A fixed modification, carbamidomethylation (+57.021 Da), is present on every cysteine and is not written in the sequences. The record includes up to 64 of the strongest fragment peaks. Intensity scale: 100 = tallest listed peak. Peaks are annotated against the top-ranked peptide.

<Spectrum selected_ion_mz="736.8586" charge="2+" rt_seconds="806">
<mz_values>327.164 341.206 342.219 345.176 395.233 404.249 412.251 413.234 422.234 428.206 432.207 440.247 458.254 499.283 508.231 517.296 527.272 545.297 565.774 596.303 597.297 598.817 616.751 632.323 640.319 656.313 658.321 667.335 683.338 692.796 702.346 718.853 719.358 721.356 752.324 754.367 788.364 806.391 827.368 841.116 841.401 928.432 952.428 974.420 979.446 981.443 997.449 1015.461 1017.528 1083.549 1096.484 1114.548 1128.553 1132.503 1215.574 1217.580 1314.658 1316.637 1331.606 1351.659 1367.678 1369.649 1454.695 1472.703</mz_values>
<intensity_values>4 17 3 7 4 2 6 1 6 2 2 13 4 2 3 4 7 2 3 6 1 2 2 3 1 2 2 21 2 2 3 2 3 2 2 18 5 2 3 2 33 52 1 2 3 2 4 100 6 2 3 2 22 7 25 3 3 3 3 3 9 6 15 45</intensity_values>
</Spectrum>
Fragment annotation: 667.335 [y6] | 754.367 [y7] | 841.401 [y8] | 928.432 [y9] | 1015.461 [y10] | 508.231 [y10(2+)] | 1128.553 [y11] | 1215.574 [y12] | 1314.658 [y13] | 345.176 [b4] | 458.254 [b5] | 545.297 [b6] | 632.323 [b7] | 719.358 [b8] | 806.391 [b9] | 1132.503 [b12] | 997.449 [y10-18] | 327.164 [b4-18] | 440.247 [b5-18] | 527.272 [b6-18] | 788.364 [b9-18] | 517.296 [a6]
Top candidate: GTVSLSSSSPNDPPK (prob. 99%)
Formula: C61H101N17O25
Monoisotopic mass: 1471.7155 Da
Share of listed intensity explained: 65%
Bond coverage: 9 of 14
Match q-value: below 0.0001
Species: Periconia digitata
Measured neutral mass: 1471.703 Da

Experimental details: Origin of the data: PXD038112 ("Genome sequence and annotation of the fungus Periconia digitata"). Sampled organism(s): Periconia digitata. The proteins had been digested by trypsin. Mass spectrometer: timsTOF Pro.